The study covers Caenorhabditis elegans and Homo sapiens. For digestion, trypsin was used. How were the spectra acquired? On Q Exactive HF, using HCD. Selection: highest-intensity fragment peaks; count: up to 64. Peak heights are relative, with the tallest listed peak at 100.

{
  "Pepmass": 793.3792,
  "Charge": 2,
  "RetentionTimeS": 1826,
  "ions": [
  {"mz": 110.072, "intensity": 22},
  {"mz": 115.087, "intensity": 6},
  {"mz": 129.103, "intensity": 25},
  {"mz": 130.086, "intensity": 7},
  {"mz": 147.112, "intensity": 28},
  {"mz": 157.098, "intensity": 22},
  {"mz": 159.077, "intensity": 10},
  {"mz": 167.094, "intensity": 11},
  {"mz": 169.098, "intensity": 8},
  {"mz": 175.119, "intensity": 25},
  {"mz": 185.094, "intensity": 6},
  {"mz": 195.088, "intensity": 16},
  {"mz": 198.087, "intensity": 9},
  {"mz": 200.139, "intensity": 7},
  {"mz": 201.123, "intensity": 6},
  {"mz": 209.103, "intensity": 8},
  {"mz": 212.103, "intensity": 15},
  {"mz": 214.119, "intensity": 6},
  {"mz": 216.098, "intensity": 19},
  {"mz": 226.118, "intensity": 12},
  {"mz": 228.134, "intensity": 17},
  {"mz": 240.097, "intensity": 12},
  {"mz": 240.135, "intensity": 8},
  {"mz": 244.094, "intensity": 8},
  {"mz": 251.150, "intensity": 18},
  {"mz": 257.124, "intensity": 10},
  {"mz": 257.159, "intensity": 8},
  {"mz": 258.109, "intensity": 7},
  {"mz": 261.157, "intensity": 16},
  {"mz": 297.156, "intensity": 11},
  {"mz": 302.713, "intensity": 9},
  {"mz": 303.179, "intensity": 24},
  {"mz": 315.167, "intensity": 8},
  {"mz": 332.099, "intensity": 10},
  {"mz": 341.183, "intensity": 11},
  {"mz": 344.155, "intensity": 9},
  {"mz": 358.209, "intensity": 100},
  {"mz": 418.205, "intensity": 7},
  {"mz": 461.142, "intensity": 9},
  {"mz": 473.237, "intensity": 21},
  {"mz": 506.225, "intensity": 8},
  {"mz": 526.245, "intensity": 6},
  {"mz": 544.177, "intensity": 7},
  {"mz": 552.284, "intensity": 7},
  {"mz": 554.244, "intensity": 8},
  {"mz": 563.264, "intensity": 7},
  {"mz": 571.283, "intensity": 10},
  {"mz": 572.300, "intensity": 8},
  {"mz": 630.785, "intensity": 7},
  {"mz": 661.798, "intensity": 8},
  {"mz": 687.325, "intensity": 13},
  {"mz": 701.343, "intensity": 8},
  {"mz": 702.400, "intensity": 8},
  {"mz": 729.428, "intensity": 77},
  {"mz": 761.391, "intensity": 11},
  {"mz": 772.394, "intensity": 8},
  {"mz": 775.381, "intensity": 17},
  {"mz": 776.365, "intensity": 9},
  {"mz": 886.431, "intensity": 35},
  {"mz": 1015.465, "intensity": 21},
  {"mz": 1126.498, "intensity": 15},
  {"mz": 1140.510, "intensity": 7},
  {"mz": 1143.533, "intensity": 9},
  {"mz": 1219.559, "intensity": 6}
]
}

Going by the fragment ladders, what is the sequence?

Precursor m/z 793.3792 at 2+ works out to 1584.744 Da neutral mass.

The y-ion series, read from the C-terminus, with a start of 19.018 (water plus a proton):
y1 147.112: +128.094 = K
y2 261.157: +114.045 = N
y3 358.209: +97.052 = P
y4 473.237: +115.028 = D
y5 572.300: +99.063 = V
y6 701.343: +129.043 = E
y7 772.394: +71.051 = A
y ion 886.431: +114.037 = perhaps N, or G + G
y ion 1015.465: +129.034 = E
y ion 1143.533: +128.068 = Q
The gap from the last y ion to the whole peptide (MH+) is 442.22, which corresponds to an unresolved gap

b ions in order from the N-terminus, measured from a proton (1.007):
b ion 157.098: +156.091 = a gap (could be R, or G + V, in either order)
b ion 228.134: +71.036 = A
b ion 315.167: +87.033 = S
b ion 571.283: +256.116 = perhaps Q + Q

Across the two ladders, b 315.167 to the complement of y 1143.533: 128.06 = Q

The steps fix {156.091}ASQQE{114.037}AEVDPNK, where a mass stands for residues that they leave open.

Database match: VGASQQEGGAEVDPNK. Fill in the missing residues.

- VG: calculated 156.090, observed 156.091
- GG: calculated 114.043, observed 114.037
The peptide's calculated mass is 1584.738 Da.

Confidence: almost certain
Peak assignments:
mz,ion
129.103,a2
130.086,y1-NH3
147.112,y1
157.098,b2
159.077,internal AS
198.087,internal SQ-H2O
200.139,a3
212.103,internal PN
216.098,internal SQ
228.134,b3
240.097,internal QE-H2O
244.094,internal EGG
257.124,internal QQ
258.109,internal QE
261.157,y2
297.156,b4-H2O
315.167,b4
341.183,y3-NH3
344.155,internal SQQ
358.209,y3
473.237,y4
563.264,y11-H2O 2+
571.283,b6
572.300,y5
701.343,y6
772.394,y7
886.431,y9
1015.465,y10
1126.498,y11-NH3
1143.533,y11